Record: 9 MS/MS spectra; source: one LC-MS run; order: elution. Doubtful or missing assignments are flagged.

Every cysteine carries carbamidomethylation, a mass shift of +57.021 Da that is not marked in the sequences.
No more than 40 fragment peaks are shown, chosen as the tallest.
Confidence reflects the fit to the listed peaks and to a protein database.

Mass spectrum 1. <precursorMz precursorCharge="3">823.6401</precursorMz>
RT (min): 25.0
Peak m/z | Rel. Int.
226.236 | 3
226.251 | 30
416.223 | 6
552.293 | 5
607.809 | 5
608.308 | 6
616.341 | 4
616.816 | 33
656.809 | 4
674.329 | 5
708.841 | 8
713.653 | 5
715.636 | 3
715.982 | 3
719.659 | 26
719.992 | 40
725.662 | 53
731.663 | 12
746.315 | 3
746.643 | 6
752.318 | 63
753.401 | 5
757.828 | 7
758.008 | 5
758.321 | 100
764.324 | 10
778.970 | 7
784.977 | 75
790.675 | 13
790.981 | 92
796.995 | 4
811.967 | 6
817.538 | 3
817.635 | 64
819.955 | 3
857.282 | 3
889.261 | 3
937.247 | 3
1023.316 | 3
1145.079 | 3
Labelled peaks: y4 416.223, y10 2+ 552.293, y11-H2O 2+ 607.809, y11-NH3 2+ 608.308, y6 616.341, y11 2+ 616.816, y12 2+ 674.329, y13-H3PO4 2+ 708.841, y7 753.401, y13 2+ 757.828, precursor-H3PO4 3+ 790.981, precursor-H2O 3+ 817.635, b7-H3PO4 857.282, b7-H2O 937.247
ID: EGYRS(+79.97)S(+79.97)DS(+79.97)DERGHHSLPGSR 45% or EGY(+79.97)RS(+79.97)SDS(+79.97)DERGHHSLPGSR 30% or EGY(+79.97)RSS(+79.97)DS(+79.97)DERGHHSLPGSR 10%

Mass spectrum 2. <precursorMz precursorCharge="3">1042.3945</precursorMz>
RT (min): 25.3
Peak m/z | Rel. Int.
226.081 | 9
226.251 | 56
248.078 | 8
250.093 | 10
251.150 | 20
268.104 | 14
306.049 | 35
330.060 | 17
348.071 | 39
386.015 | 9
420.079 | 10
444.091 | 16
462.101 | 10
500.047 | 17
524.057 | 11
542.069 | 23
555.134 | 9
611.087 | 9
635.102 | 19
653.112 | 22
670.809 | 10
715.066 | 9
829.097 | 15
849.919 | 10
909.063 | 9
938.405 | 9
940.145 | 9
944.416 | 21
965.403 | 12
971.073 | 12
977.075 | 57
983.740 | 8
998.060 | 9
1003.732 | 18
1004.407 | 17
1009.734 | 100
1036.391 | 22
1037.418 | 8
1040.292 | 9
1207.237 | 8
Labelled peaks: none
ID: unknown

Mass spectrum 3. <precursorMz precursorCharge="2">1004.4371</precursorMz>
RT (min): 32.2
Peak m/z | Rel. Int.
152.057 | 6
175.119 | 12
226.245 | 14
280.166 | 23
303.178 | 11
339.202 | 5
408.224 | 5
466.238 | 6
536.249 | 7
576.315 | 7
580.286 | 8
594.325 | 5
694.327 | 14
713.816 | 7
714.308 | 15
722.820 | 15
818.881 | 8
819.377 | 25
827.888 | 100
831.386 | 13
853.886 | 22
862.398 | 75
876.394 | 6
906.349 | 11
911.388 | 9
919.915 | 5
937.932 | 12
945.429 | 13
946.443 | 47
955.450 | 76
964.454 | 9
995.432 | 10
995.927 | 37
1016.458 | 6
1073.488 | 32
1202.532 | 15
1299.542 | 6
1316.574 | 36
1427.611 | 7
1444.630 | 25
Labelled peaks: y1 175.119, y3 303.178, int. PLQ 339.202, y4 466.238, y5 580.286, b6-H3PO4 594.325, y6 694.327, y13-H2O 2+ 713.816, y13-NH3 2+ 714.308, y13 2+ 722.820, y15-H2O 2+ 818.881, y15-NH3 2+ 819.377, y15 2+ 827.888, y7 831.386, y16-H3PO4 2+ 862.398, y16 2+ 911.388, y8 945.429, precursor-H3PO4 2+ 955.450, precursor-H2O 2+ 995.432, precursor-NH3 2+ 995.927, y9 1016.458, y10 1073.488, y11 1202.532, y12-NH3 1299.542, y12 1316.574, y13-NH3 1427.611, y13 1444.630
ID: VSS(+79.97)PLQNEGANHNNYGAR 99%
Precursor mass error: +0.0 ppm

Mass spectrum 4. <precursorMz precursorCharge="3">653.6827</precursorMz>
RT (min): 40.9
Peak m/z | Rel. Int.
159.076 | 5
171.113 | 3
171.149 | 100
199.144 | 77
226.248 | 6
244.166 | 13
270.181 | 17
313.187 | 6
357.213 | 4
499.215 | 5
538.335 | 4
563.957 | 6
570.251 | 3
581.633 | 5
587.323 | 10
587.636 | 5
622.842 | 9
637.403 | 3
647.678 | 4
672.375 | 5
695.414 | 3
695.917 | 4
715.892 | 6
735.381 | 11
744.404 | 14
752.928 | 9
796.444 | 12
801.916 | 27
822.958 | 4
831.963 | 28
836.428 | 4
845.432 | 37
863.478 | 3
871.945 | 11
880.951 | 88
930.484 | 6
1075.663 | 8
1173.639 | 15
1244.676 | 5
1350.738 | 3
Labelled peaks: int. AS 159.076, int. VA 171.113, a2 171.149, b2 199.144, y2 244.166, b3 270.181, y3-H3PO4 313.187, b4 357.213, y10-H3PO4 2+ 538.335, y16 3+ 563.957, y10 2+ 587.323, y17 3+ 587.636, y11 2+ 622.842, y6-H3PO4 637.403, precursor-H2O 3+ 647.678, y12 2+ 672.375, y14-H3PO4 2+ 695.414, y14-H3PO4 2+ 13C 695.917, y13 2+ 715.892, y6 735.381, y14 2+ 744.404, y15-H3PO4 2+ 752.928, y16-H3PO4 2+ 796.444, y15 2+ 801.916, y17-H3PO4 2+ 831.963, y16-H2O 2+ 836.428, y16 2+ 845.432, y7 863.478, y17-H2O 2+ 871.945, y17 2+ 880.951, y18 2+ 930.484, y10-H3PO4 1075.663, y10 1173.639, y11 1244.676
ID: VVASN(+0.98)GSVAPNVKPVKS(+79.97)PK 90%
Precursor mass error: +1.3 ppm

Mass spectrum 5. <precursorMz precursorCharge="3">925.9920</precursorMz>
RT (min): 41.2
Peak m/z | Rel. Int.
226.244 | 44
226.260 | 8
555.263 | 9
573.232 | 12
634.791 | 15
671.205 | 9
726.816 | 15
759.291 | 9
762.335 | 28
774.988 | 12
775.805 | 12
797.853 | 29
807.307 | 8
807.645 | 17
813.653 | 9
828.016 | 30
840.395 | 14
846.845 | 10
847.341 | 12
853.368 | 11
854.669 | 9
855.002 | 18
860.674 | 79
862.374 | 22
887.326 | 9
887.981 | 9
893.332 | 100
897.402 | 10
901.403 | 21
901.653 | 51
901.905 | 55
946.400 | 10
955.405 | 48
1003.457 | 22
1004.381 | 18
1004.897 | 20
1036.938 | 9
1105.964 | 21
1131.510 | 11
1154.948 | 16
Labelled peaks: y4 555.263, y10 2+ 634.791, b6-H3PO4 671.205, y12-H3PO4 2+ 726.816, y13-H3PO4 2+ 762.335, y12 2+ 775.805, y14-H3PO4 2+ 797.853, y7 840.395, y14 2+ 846.845, y14 2+ 13C 847.341, y15-H3PO4 2+ 862.374, precursor-H3PO4 3+ 893.332, y17-H3PO4 2+ 955.405, y8 1003.457, y18-H3PO4 2+ 1036.938, y9 1131.510
ID: AAES(+79.97)S(+79.97)YGEEAAS(+79.97)DHQYGEVNHER 90%
Precursor mass error: +0.6 ppm

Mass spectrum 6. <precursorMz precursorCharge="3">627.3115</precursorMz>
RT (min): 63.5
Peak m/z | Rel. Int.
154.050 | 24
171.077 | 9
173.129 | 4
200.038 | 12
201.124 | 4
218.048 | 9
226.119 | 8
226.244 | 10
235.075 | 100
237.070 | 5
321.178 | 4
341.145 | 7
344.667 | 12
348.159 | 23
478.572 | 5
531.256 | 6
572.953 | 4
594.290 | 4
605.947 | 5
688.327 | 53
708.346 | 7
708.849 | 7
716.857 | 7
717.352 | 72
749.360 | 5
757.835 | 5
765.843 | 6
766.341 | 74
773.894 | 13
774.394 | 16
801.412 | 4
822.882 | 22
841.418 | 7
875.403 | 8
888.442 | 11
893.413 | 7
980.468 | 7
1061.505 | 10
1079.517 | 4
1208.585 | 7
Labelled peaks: none
ID: unassigned

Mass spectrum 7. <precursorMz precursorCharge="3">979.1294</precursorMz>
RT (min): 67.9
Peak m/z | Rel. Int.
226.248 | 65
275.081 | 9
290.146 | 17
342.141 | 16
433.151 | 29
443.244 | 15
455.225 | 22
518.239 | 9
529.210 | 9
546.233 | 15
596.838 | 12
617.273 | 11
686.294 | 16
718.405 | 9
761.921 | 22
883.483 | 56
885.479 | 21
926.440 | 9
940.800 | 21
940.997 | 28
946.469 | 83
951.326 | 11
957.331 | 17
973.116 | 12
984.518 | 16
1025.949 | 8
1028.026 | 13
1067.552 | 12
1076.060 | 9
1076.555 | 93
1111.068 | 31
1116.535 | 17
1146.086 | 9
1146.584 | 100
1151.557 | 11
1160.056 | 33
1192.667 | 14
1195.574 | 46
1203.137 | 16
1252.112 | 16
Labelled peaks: int. NC 275.081, b4 433.151, y9 2+ 443.244, a5 518.239, b5-NH3 529.210, b5 546.233, y12 2+ 596.838, b6 617.273, b7-H2O 686.294, y14 2+ 718.405, y15 2+ 761.921, y18 2+ 883.483, y9 885.479, y27 3+ 926.440, y19 2+ 940.997, precursor-H3PO4 3+ 946.469, b9-NH3 951.326, precursor-H2O 3+ 973.116, y20 2+ 984.518, b20 2+ 1025.949, y22-H3PO4 2+ 1067.552, y23-H3PO4 2+ 1111.068, y22 2+ 1116.535, y24-H3PO4 2+ 1146.584, y23 2+ 1160.056, y12 1192.667, y24 2+ 1195.574, y25 2+ 1252.112
ID: ASNCIASPS(+79.97)SN(+0.98)GSVSSRPPLPPATTTAAR 90%
Precursor mass error: +4.1 ppm

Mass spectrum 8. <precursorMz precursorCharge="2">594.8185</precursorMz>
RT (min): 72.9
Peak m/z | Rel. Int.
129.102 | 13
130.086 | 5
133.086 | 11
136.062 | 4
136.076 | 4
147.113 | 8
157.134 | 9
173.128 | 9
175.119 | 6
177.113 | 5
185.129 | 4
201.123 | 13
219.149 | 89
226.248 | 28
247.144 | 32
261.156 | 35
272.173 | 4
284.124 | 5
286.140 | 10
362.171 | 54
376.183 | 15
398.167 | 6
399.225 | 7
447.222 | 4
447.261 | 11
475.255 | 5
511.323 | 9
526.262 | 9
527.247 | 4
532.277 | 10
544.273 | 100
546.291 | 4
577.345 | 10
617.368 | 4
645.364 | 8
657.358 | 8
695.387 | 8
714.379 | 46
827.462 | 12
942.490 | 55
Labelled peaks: y1-H2O 129.102, y1-NH3 130.086, y1 147.113, a2 219.149, b2 247.144, y2 261.156, int. PAN(+0.98) 284.124, int. DIG 286.140, b3 362.171, y3 376.183, int. PAN(+0.98)N 398.167, int. DIGI 399.225, y4 447.222, a4 447.261, b4 475.255, y5-NH3 527.247, b5 532.277, y5 544.273, a6 617.368, b6 645.364, y6 657.358, y7 714.379, y8 827.462, y9 942.490
ID: FVDIGIPAN(+0.98)NK 95%
Precursor mass error: +3.2 ppm

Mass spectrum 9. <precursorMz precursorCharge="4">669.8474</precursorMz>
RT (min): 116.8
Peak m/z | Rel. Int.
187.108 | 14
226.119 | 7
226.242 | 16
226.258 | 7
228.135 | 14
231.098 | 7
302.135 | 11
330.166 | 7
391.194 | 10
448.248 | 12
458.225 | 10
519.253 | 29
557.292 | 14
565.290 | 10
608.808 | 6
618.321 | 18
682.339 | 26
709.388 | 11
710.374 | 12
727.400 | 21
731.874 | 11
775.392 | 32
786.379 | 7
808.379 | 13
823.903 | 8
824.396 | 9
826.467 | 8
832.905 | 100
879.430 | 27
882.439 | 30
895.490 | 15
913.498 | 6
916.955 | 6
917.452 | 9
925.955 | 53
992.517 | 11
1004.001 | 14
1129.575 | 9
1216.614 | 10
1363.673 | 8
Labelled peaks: int. VS 187.108, b2 228.135, int. TE 231.098, int. SVD 302.135, int. TEV 330.166, y3 391.194, b4 458.225, y4 519.253, b5 557.292, y9 2+ 565.290, y10 2+ 608.808, y5 618.321, y11 2+ 682.339, b7-H2O 709.388, b7-NH3 710.374, b7 727.400, y12 2+ 731.874, y13 2+ 775.392, y14-H2O 2+ 823.903, y14-NH3 2+ 824.396, b8 826.467, y14 2+ 832.905, y7 879.430, y15 2+ 882.439, b9-H2O 895.490, b9 913.498, y16-H2O 2+ 916.955, y16-H2O 2+ 13C 917.452, y16 2+ 925.955, y8 992.517, y18 2+ 1004.001, y9 1129.575, y10 1216.614, y11 1363.673
ID: LNTEVLGVSVDSVFSHLAW(+3.99)VQTDR 85% or another sequence or form 15%
Precursor mass error: +1.9 ppm

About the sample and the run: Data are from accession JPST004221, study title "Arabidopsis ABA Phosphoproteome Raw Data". The sample analysed here came from Arabidopsis thaliana. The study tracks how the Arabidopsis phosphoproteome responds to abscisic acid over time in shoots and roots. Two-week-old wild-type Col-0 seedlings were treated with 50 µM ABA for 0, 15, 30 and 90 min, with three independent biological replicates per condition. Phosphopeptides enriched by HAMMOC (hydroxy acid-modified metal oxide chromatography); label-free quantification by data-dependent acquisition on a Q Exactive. Conditions of this sample: strain: Col-0; genotype: wild type; material: shoot; treatment: abscisic acid (ABA); dose: 50 µM; time: 90 min; extract: phosphopeptide enrichment (HAMMOC). Peptides were produced with trypsin as the protease. Measured on Q Exactive (HCD).